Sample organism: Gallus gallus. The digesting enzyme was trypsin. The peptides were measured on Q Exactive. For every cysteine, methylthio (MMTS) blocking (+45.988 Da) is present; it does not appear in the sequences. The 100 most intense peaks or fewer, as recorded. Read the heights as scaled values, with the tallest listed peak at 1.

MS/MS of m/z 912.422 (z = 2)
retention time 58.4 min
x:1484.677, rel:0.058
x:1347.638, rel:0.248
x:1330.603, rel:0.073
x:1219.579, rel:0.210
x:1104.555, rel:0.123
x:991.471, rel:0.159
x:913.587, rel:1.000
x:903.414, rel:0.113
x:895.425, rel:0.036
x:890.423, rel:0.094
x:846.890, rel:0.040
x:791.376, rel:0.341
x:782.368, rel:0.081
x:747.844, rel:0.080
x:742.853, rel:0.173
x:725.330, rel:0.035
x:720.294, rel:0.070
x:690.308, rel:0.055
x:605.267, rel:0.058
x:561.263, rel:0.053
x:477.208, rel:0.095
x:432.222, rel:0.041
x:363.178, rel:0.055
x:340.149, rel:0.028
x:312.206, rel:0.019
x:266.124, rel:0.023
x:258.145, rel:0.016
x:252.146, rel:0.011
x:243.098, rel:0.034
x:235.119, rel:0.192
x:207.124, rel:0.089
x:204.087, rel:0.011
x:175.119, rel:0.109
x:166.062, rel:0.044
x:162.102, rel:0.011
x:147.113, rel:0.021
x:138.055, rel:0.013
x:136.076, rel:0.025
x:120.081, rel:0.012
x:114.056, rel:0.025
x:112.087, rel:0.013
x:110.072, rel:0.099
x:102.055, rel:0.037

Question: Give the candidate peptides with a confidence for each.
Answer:
#1 [Acetyl]-AEPHQDITTVEEQER, probability 99%

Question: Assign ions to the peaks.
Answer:
| m/z | ion |
|---|---|
| 102.055 | imm. E |
| 110.072 | imm. H |
| 112.087 | imm. R-17 |
| 114.056 | b1 |
| 175.119 | y1 |
| 207.124 | internal PH-28 |
| 235.119 | internal PH |
| 243.098 | b2 |
| 266.124 | internal HQ |
| 340.149 | b3 |
| 363.178 | internal PHQ |
| 432.222 | y3 |
| 477.208 | b4 |
| 561.263 | y4 |
| 605.267 | b5 |
| 690.308 | y5 |
| 720.294 | b6 |
| 742.853 | y12(2+) |
| 782.368 | y13-18(2+) |
| 791.376 | y13(2+) |
| 846.890 | y14-18(2+) |
| 890.423 | y7 |
| 903.414 | precursor-18(2+) |
| 991.471 | y8 |
| 1104.555 | y9 |
| 1219.579 | y10 |
| 1330.603 | y11-17 |
| 1347.638 | y11 |

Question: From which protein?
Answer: Microtubule-associated protein (MAPT, A0A8V1A2K7), residues 2 to 16.